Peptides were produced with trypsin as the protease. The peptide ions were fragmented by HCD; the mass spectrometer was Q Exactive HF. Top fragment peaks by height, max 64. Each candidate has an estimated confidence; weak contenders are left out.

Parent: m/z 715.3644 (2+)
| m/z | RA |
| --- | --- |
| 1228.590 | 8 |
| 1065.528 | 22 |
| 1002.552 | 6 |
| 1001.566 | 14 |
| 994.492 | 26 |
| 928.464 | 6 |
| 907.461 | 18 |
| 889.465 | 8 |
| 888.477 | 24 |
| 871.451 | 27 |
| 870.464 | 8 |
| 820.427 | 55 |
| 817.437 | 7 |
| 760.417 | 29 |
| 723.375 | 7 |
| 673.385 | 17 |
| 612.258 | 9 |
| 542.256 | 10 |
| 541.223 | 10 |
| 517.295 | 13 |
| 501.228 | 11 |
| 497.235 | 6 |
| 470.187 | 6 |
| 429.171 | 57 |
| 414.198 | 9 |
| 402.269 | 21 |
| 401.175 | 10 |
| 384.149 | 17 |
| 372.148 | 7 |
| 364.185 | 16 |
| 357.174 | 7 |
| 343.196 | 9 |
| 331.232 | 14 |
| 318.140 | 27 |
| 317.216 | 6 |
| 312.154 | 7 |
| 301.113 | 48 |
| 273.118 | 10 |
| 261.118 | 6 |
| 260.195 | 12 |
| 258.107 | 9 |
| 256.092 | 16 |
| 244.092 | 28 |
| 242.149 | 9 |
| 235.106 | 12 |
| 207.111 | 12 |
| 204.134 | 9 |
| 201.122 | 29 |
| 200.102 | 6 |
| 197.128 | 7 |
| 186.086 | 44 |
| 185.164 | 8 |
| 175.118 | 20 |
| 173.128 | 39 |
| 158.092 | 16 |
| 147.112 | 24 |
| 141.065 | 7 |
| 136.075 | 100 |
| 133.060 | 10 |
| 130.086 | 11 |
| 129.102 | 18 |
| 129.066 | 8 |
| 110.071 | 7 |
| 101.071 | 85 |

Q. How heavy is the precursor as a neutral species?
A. A neutral mass of 1428.714 Da follows from (m/z − 1.00728) × 2.

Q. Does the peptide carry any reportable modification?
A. Yes, carbamidomethylation on the N-terminus.

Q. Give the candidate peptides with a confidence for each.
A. [Carbamidomethyl]-AGDQIQSGVDAAIK (90%)

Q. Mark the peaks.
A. [(147.112, "y1+"), (260.195, "y2+"), (331.232, "y3+"), (402.269, "y4+"), (517.295, "y5+"), (673.385, "y7+"), (760.417, "y8+"), (888.477, "y9+"), (1001.566, "y10+"), (129.066, "b1+"), (186.086, "b2+"), (301.113, "b3+"), (429.171, "b4+"), (542.256, "b5+"), (129.102, "y1-H2O+"), (130.086, "y1-NH3+"), (870.464, "y9-H2O+"), (871.451, "y9-NH3+"), (101.071, "a1+"), (158.092, "a2+"), (273.118, "a3+"), (401.175, "a4+"), (242.149, "QI internal"), (244.092, "DQ internal"), (258.107, "DAA internal"), (357.174, "DQI internal"), (414.198, "GDQI internal")]

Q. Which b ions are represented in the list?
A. b1, b2, b3, b4 and b5.